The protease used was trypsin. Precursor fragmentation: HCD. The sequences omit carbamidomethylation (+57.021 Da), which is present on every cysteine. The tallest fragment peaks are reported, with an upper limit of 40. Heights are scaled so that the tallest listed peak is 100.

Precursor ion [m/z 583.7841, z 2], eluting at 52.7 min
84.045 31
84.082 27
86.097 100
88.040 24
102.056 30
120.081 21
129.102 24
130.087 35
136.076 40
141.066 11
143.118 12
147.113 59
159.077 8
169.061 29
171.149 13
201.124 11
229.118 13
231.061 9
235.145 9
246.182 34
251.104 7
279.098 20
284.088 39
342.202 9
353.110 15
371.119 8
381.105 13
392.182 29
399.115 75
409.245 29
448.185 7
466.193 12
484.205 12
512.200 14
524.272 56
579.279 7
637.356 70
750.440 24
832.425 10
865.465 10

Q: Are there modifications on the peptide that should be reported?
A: Modifications to report: none.

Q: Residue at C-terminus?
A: K = lysine.

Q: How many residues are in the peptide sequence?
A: Length: 10 residues.

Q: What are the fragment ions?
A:
147.11 → y1 +K
246.18 → y2 +V
409.25 → y3 +Y
524.27 → y4 +D
637.36 → y5 +L
750.44 → y6 +L
865.47 → y7 +D
129.10 → y1-18
130.09 → y1-17
169.06 → b2-18
284.09 → b3-18
399.12 → b4-18
512.20 → b5-18
102.06 → a1
159.08 → a2
201.12 → DL-28 internal
229.12 → DL internal
231.06 → DD internal
251.10 → DY-28 internal
279.10 → DY internal
342.20 → DLL internal
392.18 → LDY internal
84.05 → imm E-18
84.08 → imm K-17
86.10 → imm L/I
88.04 → imm D
136.08 → imm Y

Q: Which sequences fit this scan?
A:
- EGDDLLDYVK | 0.99